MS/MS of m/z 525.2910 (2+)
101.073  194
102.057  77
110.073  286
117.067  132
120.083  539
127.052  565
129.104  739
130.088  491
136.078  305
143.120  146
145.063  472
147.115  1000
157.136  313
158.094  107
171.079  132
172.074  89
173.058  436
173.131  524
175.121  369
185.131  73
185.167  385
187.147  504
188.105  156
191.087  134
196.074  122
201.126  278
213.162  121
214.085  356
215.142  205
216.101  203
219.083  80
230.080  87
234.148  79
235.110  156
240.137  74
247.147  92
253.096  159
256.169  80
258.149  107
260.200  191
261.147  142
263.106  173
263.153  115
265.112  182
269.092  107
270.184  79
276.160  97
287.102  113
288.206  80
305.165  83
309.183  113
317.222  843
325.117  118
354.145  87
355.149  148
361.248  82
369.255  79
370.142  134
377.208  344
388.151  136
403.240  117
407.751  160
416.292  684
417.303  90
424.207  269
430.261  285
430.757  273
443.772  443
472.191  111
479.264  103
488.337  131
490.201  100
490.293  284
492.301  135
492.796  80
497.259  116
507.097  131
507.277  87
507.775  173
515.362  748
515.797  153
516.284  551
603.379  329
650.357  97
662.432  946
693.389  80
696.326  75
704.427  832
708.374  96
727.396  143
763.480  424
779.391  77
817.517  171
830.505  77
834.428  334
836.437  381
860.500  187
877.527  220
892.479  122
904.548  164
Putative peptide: GDNTFVVGIK (99%)
Formula: C47H76N12O15 | Precursor mass error: +11.6 ppm | Explained intensity: 41% | Source protein: Threonine synthase (thrC, A0AAW9K2K4) | Order not fixed by the main ion series: G1-D2
Peak annotations:
- 147.115: y1
- 662.432: y6
- 317.222: y3
- 515.362: y5
- 129.104: y1-H2O
- 416.292: y4
- 516.284: parent-H2O++
- 120.083: imm(F)
- 130.088: y1-NH3
- 145.063: a2
- 173.058: b2
- 763.480: y7
- 430.261: y8-H2O++
- 430.757: y8-NH3++
- 877.527: y8
- 260.200: y2
- 860.500: y8-NH3
- 388.151: b4
- 370.142: b4-H2O
- 403.240: int(FVVG)
- 287.102: b3
- 269.092: b3-H2O
- 256.169: int(VVG)
- 369.255: int(VVGI)
- 270.184: int(VGI)
Likely co-fragmented peptide: GSSLTLLTEK [z=2] - y2 276.160, y3 377.208, y4 490.293, y5 603.379, y6 704.427, y7 817.517, y8 904.548

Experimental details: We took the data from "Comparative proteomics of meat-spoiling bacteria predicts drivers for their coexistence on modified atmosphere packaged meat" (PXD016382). Recorded for this sample: material: bacterial cells; medium: meat simulation medium; time: exponential growth phase. Peptides were produced with trypsin as the protease. Setup: Q Exactive HF-X, HCD.